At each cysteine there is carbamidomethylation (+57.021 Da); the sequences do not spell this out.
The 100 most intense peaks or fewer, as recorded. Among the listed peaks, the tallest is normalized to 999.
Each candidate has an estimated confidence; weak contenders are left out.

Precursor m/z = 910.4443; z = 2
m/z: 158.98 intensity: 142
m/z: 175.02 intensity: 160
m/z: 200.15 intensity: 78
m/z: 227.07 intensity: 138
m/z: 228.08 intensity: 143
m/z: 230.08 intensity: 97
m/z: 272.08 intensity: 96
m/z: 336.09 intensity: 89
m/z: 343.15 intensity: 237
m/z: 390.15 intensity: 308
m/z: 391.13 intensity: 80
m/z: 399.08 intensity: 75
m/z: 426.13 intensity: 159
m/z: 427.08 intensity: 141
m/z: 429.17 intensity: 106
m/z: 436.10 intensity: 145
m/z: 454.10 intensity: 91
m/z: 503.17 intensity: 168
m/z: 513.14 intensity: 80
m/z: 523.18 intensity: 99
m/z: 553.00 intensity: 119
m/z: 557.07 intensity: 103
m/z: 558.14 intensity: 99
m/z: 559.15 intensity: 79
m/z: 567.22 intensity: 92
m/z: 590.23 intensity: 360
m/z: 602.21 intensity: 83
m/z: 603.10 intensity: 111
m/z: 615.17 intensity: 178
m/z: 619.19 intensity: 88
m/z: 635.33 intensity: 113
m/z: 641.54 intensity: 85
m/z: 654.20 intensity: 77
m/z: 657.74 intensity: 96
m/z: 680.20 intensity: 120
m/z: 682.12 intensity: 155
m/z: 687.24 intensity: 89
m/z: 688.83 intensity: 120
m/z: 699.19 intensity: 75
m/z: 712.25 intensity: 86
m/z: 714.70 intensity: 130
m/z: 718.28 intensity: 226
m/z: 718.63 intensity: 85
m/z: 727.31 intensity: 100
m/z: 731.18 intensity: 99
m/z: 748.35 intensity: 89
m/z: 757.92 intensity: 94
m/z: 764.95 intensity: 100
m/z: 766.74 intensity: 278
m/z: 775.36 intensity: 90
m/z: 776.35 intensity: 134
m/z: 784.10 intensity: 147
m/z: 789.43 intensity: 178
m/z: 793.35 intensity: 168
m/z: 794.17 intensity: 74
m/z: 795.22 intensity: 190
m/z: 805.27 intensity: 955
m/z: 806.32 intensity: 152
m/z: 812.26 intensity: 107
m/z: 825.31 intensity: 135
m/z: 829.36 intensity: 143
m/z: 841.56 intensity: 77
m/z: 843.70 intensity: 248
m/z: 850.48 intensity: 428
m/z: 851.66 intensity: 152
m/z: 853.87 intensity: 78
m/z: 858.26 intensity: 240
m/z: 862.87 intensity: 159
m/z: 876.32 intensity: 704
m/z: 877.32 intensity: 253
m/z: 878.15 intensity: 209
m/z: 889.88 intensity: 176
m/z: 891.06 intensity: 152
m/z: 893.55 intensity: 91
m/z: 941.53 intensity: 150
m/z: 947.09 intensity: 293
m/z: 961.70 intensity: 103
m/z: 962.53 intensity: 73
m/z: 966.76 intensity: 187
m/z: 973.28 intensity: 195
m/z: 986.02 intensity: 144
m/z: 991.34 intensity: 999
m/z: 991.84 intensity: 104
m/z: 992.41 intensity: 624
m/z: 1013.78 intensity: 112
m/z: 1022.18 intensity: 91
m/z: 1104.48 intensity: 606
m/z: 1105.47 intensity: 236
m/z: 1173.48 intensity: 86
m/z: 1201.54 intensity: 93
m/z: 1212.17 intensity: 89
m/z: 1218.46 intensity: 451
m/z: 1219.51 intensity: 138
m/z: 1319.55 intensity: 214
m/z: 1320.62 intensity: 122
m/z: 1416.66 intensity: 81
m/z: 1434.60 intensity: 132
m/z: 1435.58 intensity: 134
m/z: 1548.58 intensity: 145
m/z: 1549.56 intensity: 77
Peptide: SALNDTNIDASQSLSQR
How sure: high, 99%
Calculated mass: 1818.8708 Da
Backbone bonds with an ion: 14 of 16
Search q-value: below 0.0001
Protein: von Willebrand factor, type A (Tery_1244, Q116I2)
Protein's organism: Trichodesmium erythraeum
Order not fixed by the main ion series: S1-A2, S15-Q16
Fragment assignments: b2 = 158.98 | y1 = 175.02 | b3 = 272.08 | y3 = 390.15 | y3 13C = 391.13 | y4 = 503.17 | y5 = 590.23 | b6 = 602.21 | b7-NH3 = 699.19 | y6 = 718.28 | y7 = 805.27 | y7 13C = 806.32 | b8-NH3 = 812.26 | b8 = 829.36 | y8 = 876.32 | y8 13C = 877.32 | y9 = 991.34 | y10 = 1104.48 | y10 13C = 1105.47 | y11 = 1218.46 | y11 13C = 1219.51 | y12 = 1319.55 | y12 13C = 1320.62 | y13 = 1434.60 | y13 13C = 1435.58 | y14 = 1548.58 | y14 13C = 1549.56

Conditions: Sample from Trichodesmium erythraeum IMS101. Sample conditions: strain: IMS101. For digestion, trypsin was used. The mass spectrometer used for acquisition was Orbitrap Fusion. Low-resolution MS/MS; allow 0.5 m/z on fragment masses.